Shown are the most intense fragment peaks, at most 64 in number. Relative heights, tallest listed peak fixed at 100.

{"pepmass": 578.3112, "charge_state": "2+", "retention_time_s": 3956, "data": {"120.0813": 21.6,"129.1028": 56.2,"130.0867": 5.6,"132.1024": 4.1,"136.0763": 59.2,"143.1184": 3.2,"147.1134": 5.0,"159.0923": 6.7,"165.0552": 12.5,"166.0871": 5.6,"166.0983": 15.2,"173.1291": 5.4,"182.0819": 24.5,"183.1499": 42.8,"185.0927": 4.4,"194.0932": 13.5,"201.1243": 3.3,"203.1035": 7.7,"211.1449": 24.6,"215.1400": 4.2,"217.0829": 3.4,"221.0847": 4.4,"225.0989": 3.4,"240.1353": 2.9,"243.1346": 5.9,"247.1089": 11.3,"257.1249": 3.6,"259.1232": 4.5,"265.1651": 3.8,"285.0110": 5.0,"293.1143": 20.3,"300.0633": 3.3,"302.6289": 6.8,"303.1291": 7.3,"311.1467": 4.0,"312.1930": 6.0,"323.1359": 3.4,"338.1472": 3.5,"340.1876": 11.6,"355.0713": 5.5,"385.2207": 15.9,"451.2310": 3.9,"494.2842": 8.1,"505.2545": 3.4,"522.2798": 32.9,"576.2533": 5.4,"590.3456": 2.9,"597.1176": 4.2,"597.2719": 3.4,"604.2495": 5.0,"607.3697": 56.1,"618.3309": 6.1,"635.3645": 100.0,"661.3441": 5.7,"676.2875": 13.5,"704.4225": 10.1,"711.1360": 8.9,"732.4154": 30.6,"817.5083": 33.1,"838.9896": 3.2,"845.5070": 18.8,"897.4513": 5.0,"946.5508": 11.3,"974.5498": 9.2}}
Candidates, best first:
- VERHLPLEY (99%)
Error: -0.5 ppm
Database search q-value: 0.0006
Protein match: Centromere protein T (CENPT, Q96BT3)
Residues: 535-543
Protein's organism: Homo sapiens
Measured neutral mass: 1154.608 Da
Residues the ladder does not order: V1-R3
Interpreted peaks:
  182.0819 y1 +Y
  385.2207 b3 +VER
  522.2798 b4 +H
  635.3645 b5 +L
  732.4154 b6 +P
  845.5070 b7 +L
  974.5498 b8 +E
  293.1143 y2-18
  505.2545 b4-17
  201.1243 a2
  494.2842 a4
  607.3697 a5
  704.4225 a6
  817.5083 a7
  946.5508 a8
  340.1876 PLE internal
  136.0763 imm Y

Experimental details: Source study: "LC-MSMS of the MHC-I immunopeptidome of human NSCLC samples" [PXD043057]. Sample species: Homo sapiens. Experimental condition: material: lung tumor tissue; clinical group: non-small cell lung carcinoma; extract: MHC class I immunoprecipitation (W6/32), eluted peptides. Measurement was carried out with no protease digestion. MS used: orbitrap.